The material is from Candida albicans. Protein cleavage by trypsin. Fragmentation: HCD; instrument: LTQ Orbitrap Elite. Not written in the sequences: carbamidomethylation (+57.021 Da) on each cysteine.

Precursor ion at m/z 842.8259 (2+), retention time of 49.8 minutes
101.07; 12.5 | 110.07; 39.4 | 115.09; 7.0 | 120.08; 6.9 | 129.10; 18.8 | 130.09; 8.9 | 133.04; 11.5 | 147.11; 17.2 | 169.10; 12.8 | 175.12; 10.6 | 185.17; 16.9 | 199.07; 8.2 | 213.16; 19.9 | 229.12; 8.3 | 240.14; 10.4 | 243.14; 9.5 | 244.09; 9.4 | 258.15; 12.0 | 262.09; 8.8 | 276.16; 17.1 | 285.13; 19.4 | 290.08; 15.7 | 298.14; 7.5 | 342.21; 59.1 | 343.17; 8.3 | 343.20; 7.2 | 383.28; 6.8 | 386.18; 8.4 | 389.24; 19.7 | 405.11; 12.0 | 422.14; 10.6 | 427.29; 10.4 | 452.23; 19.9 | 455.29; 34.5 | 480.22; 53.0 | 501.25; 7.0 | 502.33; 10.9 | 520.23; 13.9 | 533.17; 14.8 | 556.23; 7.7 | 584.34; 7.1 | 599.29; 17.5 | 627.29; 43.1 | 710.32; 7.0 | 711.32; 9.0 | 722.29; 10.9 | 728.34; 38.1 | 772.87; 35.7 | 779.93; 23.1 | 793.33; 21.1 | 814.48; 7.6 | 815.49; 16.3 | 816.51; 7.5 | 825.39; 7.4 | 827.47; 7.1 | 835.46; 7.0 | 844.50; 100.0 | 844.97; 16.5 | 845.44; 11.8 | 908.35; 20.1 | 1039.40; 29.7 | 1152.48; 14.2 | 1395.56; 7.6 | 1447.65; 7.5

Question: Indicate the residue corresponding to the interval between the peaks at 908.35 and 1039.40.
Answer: Gap 131.05: methionine (M), residue mass 131.04.

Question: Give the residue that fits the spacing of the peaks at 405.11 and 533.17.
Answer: The spacing comes out at 128.06. That corresponds to glutamine (Q), residue mass 128.06.

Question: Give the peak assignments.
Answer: 175.12 [y1+ +R]; 520.23 [y4+ +ACN]; 722.29 [y6+ +SD]; 793.33 [y7+ +A]; 908.35 [y8+ +D]; 1039.40 [y9+ +M]; 1152.48 [y10+ +L]; 1395.56 [y12+ +DQ]; 290.08 [b2+ +CE]; 405.11 [b3+ +D]; 533.17 [b4+ +Q]; 133.04 [a1+]; 262.09 [a2+]; 101.07 [Imm-Q]

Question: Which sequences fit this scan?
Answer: CEDQLMDASDACNR
Estimated probability: 99%

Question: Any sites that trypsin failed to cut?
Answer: It has none.

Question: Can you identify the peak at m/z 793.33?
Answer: The peak at m/z 793.33 comes from y7+, that is, the last 7 residues (ASDACNR), charge 1+.

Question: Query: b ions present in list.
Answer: b2, b3 and b4.